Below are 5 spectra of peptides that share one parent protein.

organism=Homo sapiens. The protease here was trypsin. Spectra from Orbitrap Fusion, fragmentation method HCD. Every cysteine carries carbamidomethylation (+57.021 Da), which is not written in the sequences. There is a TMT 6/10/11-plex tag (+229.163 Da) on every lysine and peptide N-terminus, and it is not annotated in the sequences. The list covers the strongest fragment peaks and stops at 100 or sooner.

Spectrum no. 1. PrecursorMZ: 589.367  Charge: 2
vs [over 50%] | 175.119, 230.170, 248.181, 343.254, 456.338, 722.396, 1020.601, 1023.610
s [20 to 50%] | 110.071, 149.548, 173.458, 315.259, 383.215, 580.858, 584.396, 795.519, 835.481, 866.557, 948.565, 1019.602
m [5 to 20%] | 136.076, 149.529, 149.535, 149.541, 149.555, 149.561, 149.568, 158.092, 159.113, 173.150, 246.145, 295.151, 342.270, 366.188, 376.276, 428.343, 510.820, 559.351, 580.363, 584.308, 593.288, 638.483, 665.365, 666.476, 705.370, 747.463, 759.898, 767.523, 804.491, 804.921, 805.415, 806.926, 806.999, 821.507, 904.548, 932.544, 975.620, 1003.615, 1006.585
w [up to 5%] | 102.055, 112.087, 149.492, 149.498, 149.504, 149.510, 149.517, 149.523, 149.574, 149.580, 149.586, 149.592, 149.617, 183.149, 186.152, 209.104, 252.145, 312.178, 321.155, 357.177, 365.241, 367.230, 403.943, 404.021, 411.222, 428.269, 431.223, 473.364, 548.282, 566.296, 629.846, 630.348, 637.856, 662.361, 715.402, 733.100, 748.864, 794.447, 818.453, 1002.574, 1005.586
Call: IIPIEAHR
Confidence: 0.99
Labelled peaks:
imm. E	102.055
imm. H	110.071
imm. R-NH3	112.087
y1-NH3	158.092
y1	175.119
int(AH)	209.104
cleaved tag	230.170
y2-NH3	295.151
y2	312.178
a1	315.259
b1	343.254
y3-NH3	366.188
y3	383.215
int(PIEA)	411.222
a2	428.343
b2	456.338
int(PIEAH)	548.282
precursor-H2O(2+)	580.363
precursor-NH3(2+)	580.858
a4	638.483
b4	666.476
y6-NH3	705.370
y6	722.396
a5	767.523
b5	795.519
y7-NH3	818.453
y7	835.481
b6	866.557
a7	975.620
b7	1003.615

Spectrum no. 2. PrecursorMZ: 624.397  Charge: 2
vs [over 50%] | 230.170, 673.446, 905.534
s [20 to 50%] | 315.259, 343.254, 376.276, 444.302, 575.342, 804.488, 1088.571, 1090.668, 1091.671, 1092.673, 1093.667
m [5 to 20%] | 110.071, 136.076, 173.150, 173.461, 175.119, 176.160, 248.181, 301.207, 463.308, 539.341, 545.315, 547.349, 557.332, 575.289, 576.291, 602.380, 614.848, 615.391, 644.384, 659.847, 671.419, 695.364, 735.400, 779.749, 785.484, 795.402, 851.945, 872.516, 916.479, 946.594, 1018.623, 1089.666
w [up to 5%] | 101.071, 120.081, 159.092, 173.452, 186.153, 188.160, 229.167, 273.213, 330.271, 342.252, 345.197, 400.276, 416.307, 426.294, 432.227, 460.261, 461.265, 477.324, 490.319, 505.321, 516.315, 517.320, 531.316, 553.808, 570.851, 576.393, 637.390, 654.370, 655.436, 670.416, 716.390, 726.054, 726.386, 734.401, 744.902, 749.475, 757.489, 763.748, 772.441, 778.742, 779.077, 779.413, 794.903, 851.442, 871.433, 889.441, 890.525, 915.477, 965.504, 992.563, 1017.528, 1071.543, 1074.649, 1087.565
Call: ITMPLSK
Confidence: 0.99
Labelled peaks:
cleaved tag	230.170
a1	315.259
b1	343.254
y1	376.276
a2	416.307
b2-H2O	426.294
b2	444.302
y2	463.308
a3	547.349
b3-H2O	557.332
b3	575.342
y3	576.393
precursor-H2O(2+)	615.391
y4-H2O	655.436
y4	673.446
a5	757.489
b5	785.484
y5	804.488
b6	872.516
y6	905.534
Further peaks fit a co-eluting peptide: DSIVQLCTARPERPMAFLR, charge 4, m/z 623.09; its peaks: y1 175.119, b2 432.227, b3 545.315, b4 644.384, y6 734.401, b5 772.441

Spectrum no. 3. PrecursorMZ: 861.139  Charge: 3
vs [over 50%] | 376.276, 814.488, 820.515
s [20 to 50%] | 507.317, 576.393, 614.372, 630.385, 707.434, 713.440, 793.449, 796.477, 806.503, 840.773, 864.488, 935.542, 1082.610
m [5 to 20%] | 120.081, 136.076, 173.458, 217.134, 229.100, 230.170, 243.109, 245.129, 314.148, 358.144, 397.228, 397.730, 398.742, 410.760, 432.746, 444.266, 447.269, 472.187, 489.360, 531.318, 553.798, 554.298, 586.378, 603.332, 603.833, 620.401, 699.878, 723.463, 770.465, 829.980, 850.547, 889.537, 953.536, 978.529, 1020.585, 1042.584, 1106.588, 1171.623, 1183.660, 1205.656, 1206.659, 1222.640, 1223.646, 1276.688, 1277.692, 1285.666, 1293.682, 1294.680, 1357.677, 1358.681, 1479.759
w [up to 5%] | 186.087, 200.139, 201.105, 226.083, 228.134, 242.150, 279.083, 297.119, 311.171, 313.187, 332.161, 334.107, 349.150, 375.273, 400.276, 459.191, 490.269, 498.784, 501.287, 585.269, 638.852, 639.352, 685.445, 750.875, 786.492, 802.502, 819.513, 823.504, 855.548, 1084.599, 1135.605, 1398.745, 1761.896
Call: VDGLVTPMENLTFDPFSIK
Confidence: 0.99
Labelled peaks:
imm. F	120.081
int(NL-CO)	200.139
int(PM-CO)	201.105
int(PF-CO)	217.134
int(NL)	228.134
int(PM)	229.100
cleaved tag	230.170
int(PF)	245.129
int(PFS-H2O)	314.148
int(PFS)	332.161
int(PME)	358.144
y1	376.276
y5(2+)	410.760
b2	444.266
int(TPME)	459.191
int(PMEN)	472.187
y2	489.360
b3	501.287
y3	576.393
int(PMENL)	585.269
a4	586.378
b4	614.372
a5	685.445
b5	713.440
y4	723.463
a6	786.492
b6-H2O	796.477
y5-H2O	802.502
b6	814.488
y5	820.515
y6	935.542
b8	1042.584
y7	1082.610
b9	1171.623
y8	1183.660
b10	1285.666
b11	1398.745
b14	1761.896

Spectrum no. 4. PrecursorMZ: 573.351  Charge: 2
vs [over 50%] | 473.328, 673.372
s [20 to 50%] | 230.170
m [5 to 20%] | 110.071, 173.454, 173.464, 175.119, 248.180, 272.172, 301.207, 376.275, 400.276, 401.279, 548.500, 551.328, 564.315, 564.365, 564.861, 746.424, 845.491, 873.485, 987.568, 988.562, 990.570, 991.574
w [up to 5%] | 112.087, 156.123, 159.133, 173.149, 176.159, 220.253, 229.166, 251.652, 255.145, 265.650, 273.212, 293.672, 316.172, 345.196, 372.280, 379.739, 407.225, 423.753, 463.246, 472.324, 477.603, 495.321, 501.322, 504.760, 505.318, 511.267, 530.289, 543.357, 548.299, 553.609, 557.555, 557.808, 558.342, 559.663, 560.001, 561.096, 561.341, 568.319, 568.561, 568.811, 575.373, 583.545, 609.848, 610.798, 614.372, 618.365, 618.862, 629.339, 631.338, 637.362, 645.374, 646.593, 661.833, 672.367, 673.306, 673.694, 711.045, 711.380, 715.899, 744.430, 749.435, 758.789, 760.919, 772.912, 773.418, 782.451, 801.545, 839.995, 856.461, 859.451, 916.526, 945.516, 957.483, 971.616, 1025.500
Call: AVTGDPK
Confidence: 0.99
Labelled peaks:
cleaved tag	230.170
a1	273.212
b1	301.207
a2	372.280
y1	376.275
b2	400.276
y2	473.328
b3	501.322
b4	558.342
y4	645.374
b5	673.372
y5	746.424
y6	845.491

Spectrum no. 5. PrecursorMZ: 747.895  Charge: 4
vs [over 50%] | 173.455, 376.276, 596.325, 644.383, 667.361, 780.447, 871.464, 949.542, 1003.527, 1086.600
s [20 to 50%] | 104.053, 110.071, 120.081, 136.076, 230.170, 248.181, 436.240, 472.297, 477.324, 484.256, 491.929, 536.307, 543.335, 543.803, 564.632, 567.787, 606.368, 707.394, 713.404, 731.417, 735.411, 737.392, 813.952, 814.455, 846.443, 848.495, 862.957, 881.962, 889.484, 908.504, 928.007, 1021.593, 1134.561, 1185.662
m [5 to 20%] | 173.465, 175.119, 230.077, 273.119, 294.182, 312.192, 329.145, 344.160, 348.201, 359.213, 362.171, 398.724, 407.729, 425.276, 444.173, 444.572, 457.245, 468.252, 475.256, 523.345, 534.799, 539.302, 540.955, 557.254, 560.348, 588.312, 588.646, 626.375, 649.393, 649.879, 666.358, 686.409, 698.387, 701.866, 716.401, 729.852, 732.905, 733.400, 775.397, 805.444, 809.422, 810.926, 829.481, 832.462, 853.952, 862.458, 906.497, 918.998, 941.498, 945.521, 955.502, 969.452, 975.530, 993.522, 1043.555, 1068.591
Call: ELATSTGNMLDNVDLVHTLEETK
Confidence: 0.99
Labelled peaks:
imm. M	104.053
imm. H	110.071
int(DN)	230.077
cleaved tag	230.170
int(TGN)	273.119
int(DNV)	329.145
b1	359.213
y1	376.276
int(DNVD)	444.173
b2	472.297
y2	477.324
y7-H2O(2+)	534.799
b3	543.335
y7(2+)	543.803
y3	606.368
b4-H2O	626.375
b4	644.383
y9(2+)	649.879
y10-H2O(2+)	698.387
y10(2+)	707.394
b5-H2O	713.404
b5	731.417
y4	735.411
y12-NH3(2+)	805.444
y12(2+)	813.952
b6-H2O	814.455
b6	832.462
y5	848.495
y13-H2O(2+)	862.458
y13-NH3(2+)	862.957
y13(2+)	871.464
b7	889.484
y14-H2O(2+)	918.998
y14(2+)	928.007
y6	949.542
a8	975.530
y15(2+)	993.522
b8	1003.527
y7-H2O	1068.591
y7	1086.600
b9	1134.561
y8	1185.662

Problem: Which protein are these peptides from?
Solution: Dynein axonemal heavy chain 10 (DNAH10, Q8IVF4).